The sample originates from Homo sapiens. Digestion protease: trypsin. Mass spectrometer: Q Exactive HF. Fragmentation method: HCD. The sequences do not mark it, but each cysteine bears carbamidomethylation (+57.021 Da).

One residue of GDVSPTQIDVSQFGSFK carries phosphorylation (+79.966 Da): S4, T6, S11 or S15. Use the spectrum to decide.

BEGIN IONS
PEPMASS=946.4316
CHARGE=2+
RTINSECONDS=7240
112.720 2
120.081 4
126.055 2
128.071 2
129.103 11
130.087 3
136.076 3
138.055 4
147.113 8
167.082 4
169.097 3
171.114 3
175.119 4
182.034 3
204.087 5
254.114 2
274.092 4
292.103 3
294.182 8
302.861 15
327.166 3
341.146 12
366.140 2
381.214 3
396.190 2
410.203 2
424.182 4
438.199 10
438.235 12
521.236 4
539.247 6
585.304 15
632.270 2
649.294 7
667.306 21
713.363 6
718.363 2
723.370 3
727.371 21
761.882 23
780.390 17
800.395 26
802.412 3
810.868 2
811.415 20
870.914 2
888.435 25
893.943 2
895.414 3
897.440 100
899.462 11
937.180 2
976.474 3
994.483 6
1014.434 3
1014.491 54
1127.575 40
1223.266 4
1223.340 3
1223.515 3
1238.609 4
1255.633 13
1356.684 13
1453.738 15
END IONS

Assigned site S4: GDVS(ph)PTQIDVSQFGSFK. Modification at S4 explains y13^2+ at 727.371, y12 at 1356.684 and y13 at 1453.738; modification at T6 does not. It is S4, and not S11, that fits y7 at 800.395, y9 at 1014.491 and y10 at 1127.575. Placement on S4 fits y7 at 800.395, y9 at 1014.491 and y10 at 1127.575; placement on S15 does not.

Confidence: 0.99
Matched peaks:
  147.113 y1
  294.182 y2
  381.214 y3
  438.235 y4
  585.304 y5
  713.363 y6
  800.395 y7
  899.462 y8
  1014.491 y9
  1127.575 y10
  1255.633 y11
  1356.684 y12
  1453.738 y13
  727.371 y13^2+
  810.868 y14^2+
  129.103 y1-H2O
  130.087 y1-NH3
  1238.609 y11-NH3
  718.363 y13-H2O^2+
  761.882 y14-H3PO4^2+
  811.415 y15-H3PO4^2+
  254.114 b3-H2O
  341.146 b4-H3PO4
  438.199 b5-H3PO4
  539.247 b6-H3PO4
  667.306 b7-H3PO4
  780.390 b8-H3PO4
  895.414 b9-H3PO4
  994.483 b10-H3PO4
  897.440 p-H3PO4^2+
  327.166 internal PTQ
  120.081 immonium F